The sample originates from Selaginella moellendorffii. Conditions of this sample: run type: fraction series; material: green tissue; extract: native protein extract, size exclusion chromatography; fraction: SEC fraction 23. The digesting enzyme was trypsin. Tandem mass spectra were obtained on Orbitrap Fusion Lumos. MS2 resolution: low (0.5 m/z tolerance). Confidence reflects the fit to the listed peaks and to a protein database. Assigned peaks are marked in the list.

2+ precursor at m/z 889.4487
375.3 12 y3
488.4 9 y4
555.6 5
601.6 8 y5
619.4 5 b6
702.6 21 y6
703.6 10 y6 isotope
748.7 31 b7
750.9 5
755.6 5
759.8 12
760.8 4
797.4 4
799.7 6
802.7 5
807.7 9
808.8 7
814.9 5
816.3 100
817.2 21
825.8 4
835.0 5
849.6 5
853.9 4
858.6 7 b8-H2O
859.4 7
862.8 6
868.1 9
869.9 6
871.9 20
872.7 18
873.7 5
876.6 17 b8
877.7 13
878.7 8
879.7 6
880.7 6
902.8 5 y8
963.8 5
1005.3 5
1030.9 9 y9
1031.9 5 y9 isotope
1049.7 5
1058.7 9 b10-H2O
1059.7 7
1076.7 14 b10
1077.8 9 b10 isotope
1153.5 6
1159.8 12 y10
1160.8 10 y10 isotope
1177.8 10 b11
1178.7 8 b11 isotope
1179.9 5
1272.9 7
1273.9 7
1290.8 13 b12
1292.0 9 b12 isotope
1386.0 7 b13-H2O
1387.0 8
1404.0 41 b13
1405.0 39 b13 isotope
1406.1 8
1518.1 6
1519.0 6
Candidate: TAMDSIEQSLTLINIE - 0.99
Mods: none; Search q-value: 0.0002; Observed mass: 1776.883 Da